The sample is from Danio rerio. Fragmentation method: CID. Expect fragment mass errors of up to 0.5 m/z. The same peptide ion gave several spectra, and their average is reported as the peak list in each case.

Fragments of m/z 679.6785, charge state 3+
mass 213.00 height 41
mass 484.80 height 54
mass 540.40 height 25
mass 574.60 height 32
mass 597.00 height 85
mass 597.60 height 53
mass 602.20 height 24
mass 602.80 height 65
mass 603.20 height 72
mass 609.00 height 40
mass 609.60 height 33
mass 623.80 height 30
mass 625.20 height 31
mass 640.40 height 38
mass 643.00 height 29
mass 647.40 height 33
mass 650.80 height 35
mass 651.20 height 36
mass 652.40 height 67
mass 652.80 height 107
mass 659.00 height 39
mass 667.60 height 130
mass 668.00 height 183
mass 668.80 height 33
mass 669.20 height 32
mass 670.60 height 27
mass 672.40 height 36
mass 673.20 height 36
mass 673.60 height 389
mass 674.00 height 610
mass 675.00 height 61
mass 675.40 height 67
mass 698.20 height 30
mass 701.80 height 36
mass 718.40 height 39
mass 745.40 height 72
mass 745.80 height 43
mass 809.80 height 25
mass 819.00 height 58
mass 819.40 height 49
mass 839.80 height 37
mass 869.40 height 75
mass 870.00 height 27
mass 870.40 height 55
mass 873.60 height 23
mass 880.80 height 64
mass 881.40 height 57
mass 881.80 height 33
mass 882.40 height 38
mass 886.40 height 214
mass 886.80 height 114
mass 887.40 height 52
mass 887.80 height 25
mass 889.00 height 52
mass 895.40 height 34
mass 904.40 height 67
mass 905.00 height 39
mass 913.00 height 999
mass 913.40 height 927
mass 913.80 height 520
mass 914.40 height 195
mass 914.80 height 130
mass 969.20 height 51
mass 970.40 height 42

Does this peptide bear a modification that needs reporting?
Modified: yes (oxidation on M5).

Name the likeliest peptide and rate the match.
VLSTM[+15.9949]SVGYDHLSLEELK [high]

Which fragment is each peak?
[(623.80, "y10 2+"), (652.80, "y11 2+"), (674.00, "parent-H2O 3+"), (718.40, "y6"), (745.40, "y13 2+"), (819.00, "y14 2+"), (869.40, "y15 2+"), (913.00, "y16 2+")]